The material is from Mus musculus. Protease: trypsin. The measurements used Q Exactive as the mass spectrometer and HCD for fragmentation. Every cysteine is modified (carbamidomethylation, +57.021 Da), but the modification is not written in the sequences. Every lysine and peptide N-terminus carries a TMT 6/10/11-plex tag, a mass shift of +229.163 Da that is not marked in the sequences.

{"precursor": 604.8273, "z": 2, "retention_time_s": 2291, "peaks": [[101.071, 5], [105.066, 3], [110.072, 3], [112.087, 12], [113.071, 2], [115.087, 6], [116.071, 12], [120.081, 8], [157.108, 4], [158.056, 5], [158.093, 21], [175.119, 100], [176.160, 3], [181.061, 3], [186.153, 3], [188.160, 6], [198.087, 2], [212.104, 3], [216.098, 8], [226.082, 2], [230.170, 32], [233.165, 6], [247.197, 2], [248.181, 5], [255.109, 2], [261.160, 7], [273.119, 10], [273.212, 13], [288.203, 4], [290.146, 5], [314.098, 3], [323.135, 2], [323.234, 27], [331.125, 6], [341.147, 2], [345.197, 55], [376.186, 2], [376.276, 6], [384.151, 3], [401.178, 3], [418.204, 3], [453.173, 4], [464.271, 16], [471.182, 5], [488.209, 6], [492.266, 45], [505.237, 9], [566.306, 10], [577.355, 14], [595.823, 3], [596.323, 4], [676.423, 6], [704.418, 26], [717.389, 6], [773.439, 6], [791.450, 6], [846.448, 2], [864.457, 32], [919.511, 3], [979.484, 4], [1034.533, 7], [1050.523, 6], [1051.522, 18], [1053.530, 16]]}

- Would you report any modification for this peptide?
  None to report.

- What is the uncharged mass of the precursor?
  Result 1207.640 Da; calc: (m/z − 1.00728) × 2.

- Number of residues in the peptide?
  It contains 8 residues.

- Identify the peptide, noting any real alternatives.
  #1 DFLVSQDR, very high, 99%

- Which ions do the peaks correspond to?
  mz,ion
101.071,imm. Q
112.087,imm. R-NH3
120.081,imm. F
157.108,y1-H2O
158.093,y1-NH3
175.119,y1
198.087,int SQ-H2O
216.098,int SQ
230.170,intact tag
233.165,int FL-CO
261.160,int FL
273.119,y2-NH3
290.146,y2
331.125,int SQD
345.197,b1
401.178,y3-NH3
418.204,y3
464.271,a2
488.209,y4-NH3
492.266,b2
505.237,y4
577.355,a3
595.823,parent-H2O(2+)
596.323,parent-H2O(2+) iso1
676.423,a4
704.418,b4
717.389,y6
773.439,b5-H2O
791.450,b5
846.448,y7-H2O
864.457,y7
919.511,b6
1034.533,b7

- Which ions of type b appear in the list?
  b1, b2, b4, b5, b6 and b7.

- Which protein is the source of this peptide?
  LRP chaperone MESD (Mesd, Q9ERE7), residues 163 to 170.

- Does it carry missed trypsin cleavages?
  No missed cleavages.

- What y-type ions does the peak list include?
  y1, y2, y3, y4, y6 and y7.